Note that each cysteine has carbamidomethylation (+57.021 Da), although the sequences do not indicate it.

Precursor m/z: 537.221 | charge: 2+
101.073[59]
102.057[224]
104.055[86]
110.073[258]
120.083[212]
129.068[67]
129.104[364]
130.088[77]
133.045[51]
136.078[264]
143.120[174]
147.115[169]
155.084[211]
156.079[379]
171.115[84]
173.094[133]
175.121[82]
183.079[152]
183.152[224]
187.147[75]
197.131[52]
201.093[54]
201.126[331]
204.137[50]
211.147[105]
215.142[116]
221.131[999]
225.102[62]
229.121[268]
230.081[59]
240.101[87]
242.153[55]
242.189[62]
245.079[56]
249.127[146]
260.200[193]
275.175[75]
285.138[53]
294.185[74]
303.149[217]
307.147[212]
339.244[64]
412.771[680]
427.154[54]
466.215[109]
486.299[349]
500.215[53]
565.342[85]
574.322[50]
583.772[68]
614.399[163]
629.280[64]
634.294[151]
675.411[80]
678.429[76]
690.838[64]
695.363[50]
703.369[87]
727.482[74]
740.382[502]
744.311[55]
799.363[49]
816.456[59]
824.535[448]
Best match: EAEDYYFH
Chance of being right: 90%
Formula: C50H60N10O17; Protein's organism: Carnobacterium maltaromaticum; Observed mass: 1072.427 Da; Residues the ladder does not order: E1-A2
Assigned peaks:
101.073[59] ?
102.057[224] a1
104.055[86] ?
110.073[258] immonium H
120.083[212] immonium F
129.068[67] ?
129.104[364] ?
130.088[77] ?
133.045[51] ?
136.078[264] immonium Y
143.120[174] ?
147.115[169] ?
155.084[211] ?
156.079[379] y1
171.115[84] ?
173.094[133] a2
175.121[82] ?
183.079[152] b2-H2O
183.152[224] ?
187.147[75] ?
197.131[52] ?
201.093[54] b2
201.126[331] ?
204.137[50] ?
211.147[105] ?
215.142[116] ?
221.131[999] ?
225.102[62] ?
229.121[268] ?
230.081[59] ?
240.101[87] ?
242.153[55] ?
242.189[62] ?
245.079[56] ?
249.127[146] ?
260.200[193] ?
275.175[75] ?
285.138[53] y2-H2O
294.185[74] ?
303.149[217] y2
307.147[212] ?
339.244[64] ?
412.771[680] ?
427.154[54] b4-H2O
466.215[109] y3
486.299[349] ?
500.215[53] ?
565.342[85] ?
574.322[50] ?
583.772[68] ?
614.399[163] ?
629.280[64] y4
634.294[151] ?
675.411[80] ?
678.429[76] ?
690.838[64] ?
695.363[50] ?
703.369[87] ?
727.482[74] ?
740.382[502] ?
744.311[55] y5
799.363[49] ?
816.456[59] ?
824.535[448] ?

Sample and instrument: Conditions of this sample: material: bacterial cells; medium: meat simulation medium; time: exponential growth phase. The digesting enzyme was trypsin. MS2 spectra: HCD, acquired on Q Exactive HF-X.